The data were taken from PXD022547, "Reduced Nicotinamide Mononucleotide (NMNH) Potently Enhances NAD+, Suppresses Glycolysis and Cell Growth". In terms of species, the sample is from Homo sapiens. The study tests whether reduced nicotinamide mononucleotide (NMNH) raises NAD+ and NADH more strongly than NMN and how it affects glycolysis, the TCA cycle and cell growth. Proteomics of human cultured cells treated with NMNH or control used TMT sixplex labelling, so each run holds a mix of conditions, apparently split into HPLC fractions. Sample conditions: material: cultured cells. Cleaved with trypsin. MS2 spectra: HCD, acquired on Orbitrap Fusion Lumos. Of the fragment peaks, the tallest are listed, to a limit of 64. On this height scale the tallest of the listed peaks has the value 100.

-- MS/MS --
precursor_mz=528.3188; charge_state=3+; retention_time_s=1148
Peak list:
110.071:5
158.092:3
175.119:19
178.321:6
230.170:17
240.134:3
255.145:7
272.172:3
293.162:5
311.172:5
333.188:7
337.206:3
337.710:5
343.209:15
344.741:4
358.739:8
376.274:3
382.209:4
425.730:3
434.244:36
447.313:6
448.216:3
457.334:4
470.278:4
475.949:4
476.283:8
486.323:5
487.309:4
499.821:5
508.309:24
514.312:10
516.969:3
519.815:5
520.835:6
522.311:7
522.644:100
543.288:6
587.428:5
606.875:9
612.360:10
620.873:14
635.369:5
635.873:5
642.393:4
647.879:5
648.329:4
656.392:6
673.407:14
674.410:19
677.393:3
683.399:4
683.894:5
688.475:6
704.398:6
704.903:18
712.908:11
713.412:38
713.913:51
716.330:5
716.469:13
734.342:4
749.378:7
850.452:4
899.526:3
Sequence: [TMT6plex]-K[TMT6plex]EPARAEAPR (99%)
Modified residues: a TMT 6/10/11-plex tag on the N-terminus and a TMT 6/10/11-plex tag on K1
Elemental formula: C63[13C]8H121N19[15N]2O19
Calculated mass: 1581.9357 Da
Precursor mass error: -0.7 ppm
Share of listed intensity explained: 45%
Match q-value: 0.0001
Species: Homo sapiens
Order not fixed by the main ion series: P3-R5, A6-E7
Fragment assignments:
175.119: y1
272.172: y2
343.209: y3
543.288: y5
434.244: y8 2+
587.428: b1
716.469: b2
358.739: b2 2+
520.835: b5 2+
620.873: b7 2+
656.392: b8 2+
158.092: y1-NH3
255.145: y2-NH3
850.452: y8-NH3
425.730: y8-NH3 2+
612.360: b7-NH3 2+
647.879: b8-NH3 2+
688.475: a2
522.311: precursor-H2O 3+
522.644: precursor-NH3 3+
230.170: whole tag